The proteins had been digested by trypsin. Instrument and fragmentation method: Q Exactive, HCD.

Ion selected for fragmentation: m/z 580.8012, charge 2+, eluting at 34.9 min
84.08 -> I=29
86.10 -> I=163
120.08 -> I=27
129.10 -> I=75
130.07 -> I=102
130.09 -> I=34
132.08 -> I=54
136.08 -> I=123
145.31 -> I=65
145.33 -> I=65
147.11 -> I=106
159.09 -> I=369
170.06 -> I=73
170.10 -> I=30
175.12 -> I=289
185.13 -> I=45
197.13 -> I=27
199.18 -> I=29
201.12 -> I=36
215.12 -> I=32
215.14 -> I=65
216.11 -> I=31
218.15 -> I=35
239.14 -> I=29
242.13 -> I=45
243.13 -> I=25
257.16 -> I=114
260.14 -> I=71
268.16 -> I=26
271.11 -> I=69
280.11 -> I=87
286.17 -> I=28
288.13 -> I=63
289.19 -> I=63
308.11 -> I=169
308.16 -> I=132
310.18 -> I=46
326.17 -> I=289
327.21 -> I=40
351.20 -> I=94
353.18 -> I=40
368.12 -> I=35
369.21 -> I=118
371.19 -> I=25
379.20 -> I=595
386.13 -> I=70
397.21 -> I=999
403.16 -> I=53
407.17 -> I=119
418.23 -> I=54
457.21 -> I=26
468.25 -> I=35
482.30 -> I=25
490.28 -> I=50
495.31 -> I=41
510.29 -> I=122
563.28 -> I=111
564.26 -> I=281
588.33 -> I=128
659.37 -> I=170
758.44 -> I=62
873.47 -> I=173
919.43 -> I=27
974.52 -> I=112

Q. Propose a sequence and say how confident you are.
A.
- WTDVAGLEAAK (very strong)

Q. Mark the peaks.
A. 159.09 imm W | 873.47 y9 | 659.37 y7 | 86.10 imm L/I | 588.33 y6 | 974.52 y10 | 147.11 y1 | 129.10 y1-H2O | 260.14 a2 | 289.19 y3 | 288.13 b2 | 758.44 y8 | 418.23 y4 | 403.16 b3 | 201.12 y2-NH3 | 218.15 y2 | 130.09 y1-NH3 | 84.08 imm K-NH3 | 371.19 internal-AGLE